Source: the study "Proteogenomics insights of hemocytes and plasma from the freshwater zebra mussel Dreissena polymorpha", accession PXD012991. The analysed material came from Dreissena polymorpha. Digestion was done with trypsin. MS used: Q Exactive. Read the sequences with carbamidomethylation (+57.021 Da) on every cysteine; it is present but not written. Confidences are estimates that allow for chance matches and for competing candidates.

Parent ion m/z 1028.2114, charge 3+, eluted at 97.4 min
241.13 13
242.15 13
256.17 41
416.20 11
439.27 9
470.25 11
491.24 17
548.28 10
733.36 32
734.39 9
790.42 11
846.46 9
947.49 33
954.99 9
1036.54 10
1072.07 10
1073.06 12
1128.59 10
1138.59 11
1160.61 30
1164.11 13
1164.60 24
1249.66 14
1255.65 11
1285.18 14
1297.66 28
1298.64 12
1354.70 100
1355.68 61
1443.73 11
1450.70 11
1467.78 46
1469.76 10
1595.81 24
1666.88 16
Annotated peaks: [(491.24, "y4"), (733.36, "y6"), (846.46, "y7"), (947.49, "y8"), (1160.61, "y10"), (1297.66, "y11"), (1354.70, "y12"), (1467.78, "y13"), (734.39, "y13++"), (1595.81, "y14"), (1666.88, "y15"), (954.99, "y17++"), (1036.54, "y18++"), (1072.07, "y19++"), (1128.59, "y20++"), (1164.11, "y21++"), (256.17, "b3"), (1469.76, "b16-H2O"), (242.15, "int(QI)"), (1164.60, "y21++ iso1")]
Match: VVGAGMAGLAIAYELAQIGHNVTILEMQGR (0.99)
PTMs: none
Elemental formula: C135H224N38O40S2
Bond coverage: 16 of 29
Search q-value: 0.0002
Stretches of unproven order: V1-G3, A4-L9, E14-L15, N21-V22, L25-E26, M27-R30